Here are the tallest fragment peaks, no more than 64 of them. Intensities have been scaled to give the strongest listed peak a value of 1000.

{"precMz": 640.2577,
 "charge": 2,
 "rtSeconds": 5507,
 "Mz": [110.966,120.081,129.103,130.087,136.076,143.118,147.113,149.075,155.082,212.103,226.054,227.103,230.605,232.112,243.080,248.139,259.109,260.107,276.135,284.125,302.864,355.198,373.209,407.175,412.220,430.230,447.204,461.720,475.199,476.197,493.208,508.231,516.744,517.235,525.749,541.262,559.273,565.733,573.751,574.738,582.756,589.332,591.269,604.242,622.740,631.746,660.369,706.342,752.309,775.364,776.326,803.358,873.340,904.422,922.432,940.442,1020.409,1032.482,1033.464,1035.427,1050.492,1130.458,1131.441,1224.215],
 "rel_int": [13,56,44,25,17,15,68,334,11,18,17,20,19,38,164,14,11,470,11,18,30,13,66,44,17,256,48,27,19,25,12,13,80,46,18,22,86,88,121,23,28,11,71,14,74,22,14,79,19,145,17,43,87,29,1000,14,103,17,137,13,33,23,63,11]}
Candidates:
#1 MQFS[Phospho]FEGPEK (confidence 99%)
Calculated mass: 1278.4992 Da
Precursor mass error: +1.3 ppm
Share of listed intensity explained: 73%
Bonds covered: 8 of 9
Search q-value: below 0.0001
Protein: IQ motif and SEC7 domain-containing protein 1 (IQSEC1, Q6DN90)
Species: Homo sapiens
Precursor neutral mass: 1278.501 Da
Fragment assignments:
120.081 → imm. F
129.103 → y1-H2O
130.087 → y1-NH3
147.113 → y1
155.082 → int GP
227.103 → int PE
232.112 → a2
243.080 → b2-NH3
248.139 → int QF-CO
260.107 → b2
276.135 → int QF
284.125 → int EGP
355.198 → y3-H2O
373.209 → y3
407.175 → b3
412.220 → y4-H2O
430.230 → y4
461.720 → y8-H3PO4++
476.197 → b4-H3PO4
525.749 → y9-H3PO4++
541.262 → y5-H2O
559.273 → y5
565.733 → y9-H2O++
574.738 → y9++
591.269 → prec-H3PO4++
631.746 → prec-NH3++
706.342 → y6
752.309 → b6-H3PO4
775.364 → y7-H3PO4
873.340 → y7
922.432 → y8-H3PO4
1020.409 → y8
1035.427 → b9-H3PO4
1050.492 → y9-H3PO4
1130.458 → y9-H2O
1131.441 → y9-NH3

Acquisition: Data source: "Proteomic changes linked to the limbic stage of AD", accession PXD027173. Organism(s): Homo sapiens. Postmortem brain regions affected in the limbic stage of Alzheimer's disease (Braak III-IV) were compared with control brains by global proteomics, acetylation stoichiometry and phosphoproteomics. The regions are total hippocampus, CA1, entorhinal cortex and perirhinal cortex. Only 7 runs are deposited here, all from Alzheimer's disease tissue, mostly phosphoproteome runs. Conditions of this sample: material: brain tissue, entorhinal cortex; clinical group: Alzheimer's disease (Braak stage III-IV); extract: Fe(III)-IMAC phosphopeptide enrichment. The peptides come from proteins digested with trypsin. Measured on Q Exactive HF (HCD).